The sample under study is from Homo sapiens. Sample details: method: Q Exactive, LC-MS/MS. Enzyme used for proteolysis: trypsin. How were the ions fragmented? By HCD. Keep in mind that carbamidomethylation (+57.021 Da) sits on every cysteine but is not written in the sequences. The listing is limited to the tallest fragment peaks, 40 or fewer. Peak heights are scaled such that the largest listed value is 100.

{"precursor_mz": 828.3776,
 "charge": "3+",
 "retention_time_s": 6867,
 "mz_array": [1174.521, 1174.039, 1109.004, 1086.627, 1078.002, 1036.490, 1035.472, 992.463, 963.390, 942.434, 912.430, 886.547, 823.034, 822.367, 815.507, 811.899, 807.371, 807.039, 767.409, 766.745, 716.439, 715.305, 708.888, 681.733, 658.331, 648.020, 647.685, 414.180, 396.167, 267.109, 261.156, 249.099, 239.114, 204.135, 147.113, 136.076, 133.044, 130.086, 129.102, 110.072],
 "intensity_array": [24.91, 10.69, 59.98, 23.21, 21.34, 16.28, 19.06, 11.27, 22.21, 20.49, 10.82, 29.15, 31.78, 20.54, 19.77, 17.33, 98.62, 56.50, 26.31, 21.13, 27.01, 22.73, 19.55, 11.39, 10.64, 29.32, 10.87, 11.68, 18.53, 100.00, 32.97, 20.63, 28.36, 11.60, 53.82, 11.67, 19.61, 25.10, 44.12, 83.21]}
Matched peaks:
- H immonium, 110.07
- y1-18, 129.10
- y1-17, 130.09
- C(cam) immonium, 133.04
- y1, 147.11
- a2, 239.11
- b2-18, 249.10
- y2, 261.16
- b2, 267.11
- b3-18, 396.17
- b3, 414.18
- b6, 715.31
- y6, 716.44
- parent-64^3, 807.04
- parent-64^3 M+1, 807.37
- y7, 815.51
- parent-18^3, 822.37
- y8, 886.55
- y17^2, 942.43
- b8, 963.39
- y19^2, 1035.47
- y10, 1086.63
- y20^2, 1109.00
Leading candidate: HEFSVDM[+15.9949]TCGGCAEAVSRVLNK
Match confidence: confident
Close rivals: none close
Mods: oxidation on M7; Chemical formula: C101H163N31O36S3; Precursor mass error: +2.8 ppm; Share of listed intensity explained: 74%; Source protein: Copper transport protein ATOX1 (ATOX1, O00244); Species: Homo sapiens; Measured neutral mass: 2482.111 Da; Order not fixed by the main ion series: H1-E2, S4-V5, M7-T8, C9-C12, A13-E14, S17-L20